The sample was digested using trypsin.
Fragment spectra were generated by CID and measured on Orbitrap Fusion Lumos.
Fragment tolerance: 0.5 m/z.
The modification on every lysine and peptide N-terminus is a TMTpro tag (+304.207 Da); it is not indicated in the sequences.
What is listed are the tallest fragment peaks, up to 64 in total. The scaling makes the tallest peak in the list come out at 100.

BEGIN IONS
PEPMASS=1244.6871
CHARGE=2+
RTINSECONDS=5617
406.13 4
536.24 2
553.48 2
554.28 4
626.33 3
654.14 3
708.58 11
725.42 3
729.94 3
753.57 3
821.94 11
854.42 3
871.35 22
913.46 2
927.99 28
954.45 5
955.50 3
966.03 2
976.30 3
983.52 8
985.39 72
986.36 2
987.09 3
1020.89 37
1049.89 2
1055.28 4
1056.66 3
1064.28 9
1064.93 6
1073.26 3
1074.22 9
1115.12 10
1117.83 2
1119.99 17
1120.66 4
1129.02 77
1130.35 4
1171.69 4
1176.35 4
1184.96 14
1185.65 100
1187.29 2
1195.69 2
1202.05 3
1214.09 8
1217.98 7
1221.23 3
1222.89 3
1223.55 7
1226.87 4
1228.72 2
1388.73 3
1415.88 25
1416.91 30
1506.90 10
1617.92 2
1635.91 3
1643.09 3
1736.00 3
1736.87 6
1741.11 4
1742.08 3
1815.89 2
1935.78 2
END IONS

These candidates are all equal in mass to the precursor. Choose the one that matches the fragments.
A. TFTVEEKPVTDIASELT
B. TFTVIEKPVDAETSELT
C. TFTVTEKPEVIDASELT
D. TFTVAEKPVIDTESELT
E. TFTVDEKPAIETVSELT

The peptide is TFTVTEKPEVIDASELT (C). The b and y ions that match come to 13 for A, 10 for B, 20 for C, 10 for D and 10 for E.

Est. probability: 0.99
Annotated peaks: 1736.00 (y13+), 406.13 (b1+ +T), 553.48 (b2+ +F), 854.42 (b5+ +TVT), 983.52 (b6+ +E), 1415.88 (b7+ +K), 821.94 (b9++ +PE), 1741.11 (b10+ +V), 871.35 (b10++), 927.99 (b11++ +I), 985.39 (b12++ +D), 1020.89 (b13++ +A), 1064.28 (b14++ +S), 1129.02 (b15++ +E), 1185.65 (b16++ +L), 1617.92 (y12-NH3+), 626.33 (a3+), 725.42 (a4+), 1742.08 (b10+ iso1)